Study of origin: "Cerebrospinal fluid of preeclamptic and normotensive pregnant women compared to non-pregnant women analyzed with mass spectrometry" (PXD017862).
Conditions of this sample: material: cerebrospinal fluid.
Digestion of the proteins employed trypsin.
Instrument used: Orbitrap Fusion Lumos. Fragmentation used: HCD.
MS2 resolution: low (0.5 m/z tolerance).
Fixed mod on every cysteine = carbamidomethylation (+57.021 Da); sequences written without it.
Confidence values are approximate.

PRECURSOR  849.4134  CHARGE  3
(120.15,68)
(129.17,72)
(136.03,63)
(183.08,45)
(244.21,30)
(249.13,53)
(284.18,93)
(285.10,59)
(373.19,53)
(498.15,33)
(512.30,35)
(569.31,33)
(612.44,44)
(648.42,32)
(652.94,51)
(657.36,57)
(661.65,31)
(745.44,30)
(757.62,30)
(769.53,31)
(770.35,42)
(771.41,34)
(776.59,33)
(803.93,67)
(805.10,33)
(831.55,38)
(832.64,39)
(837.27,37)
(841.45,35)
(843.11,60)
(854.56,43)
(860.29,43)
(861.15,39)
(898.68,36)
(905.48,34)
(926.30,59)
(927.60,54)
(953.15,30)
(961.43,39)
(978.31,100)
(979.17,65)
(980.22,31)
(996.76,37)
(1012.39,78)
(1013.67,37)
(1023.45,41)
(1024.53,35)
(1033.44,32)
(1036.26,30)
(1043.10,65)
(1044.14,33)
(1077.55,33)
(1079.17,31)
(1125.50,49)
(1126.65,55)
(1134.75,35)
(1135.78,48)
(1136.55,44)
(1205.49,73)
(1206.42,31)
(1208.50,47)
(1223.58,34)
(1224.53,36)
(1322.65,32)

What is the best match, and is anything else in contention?
RMPCAEDYLSVVLNQLCVLHE (confident, 99%)

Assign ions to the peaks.
657.36 -> y5 | 770.35 -> y6 | 898.68 -> y7 | 1012.39 -> y8 | 1125.50 -> y9 | 1224.53 -> y10 | 745.44 -> b6 | 373.19 -> b6^2 | 860.29 -> b7 | 1023.45 -> b8 | 512.30 -> b8^2 | 1223.58 -> b10 | 612.44 -> b10^2 | 1322.65 -> b11 | 129.17 -> a1 | 136.03 -> Imm-Y

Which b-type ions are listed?
b6, b7, b8, b10 and b11.

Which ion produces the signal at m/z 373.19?
m/z 373.19: b6^2, the first 6 residues (RMPCAE), charge 2+.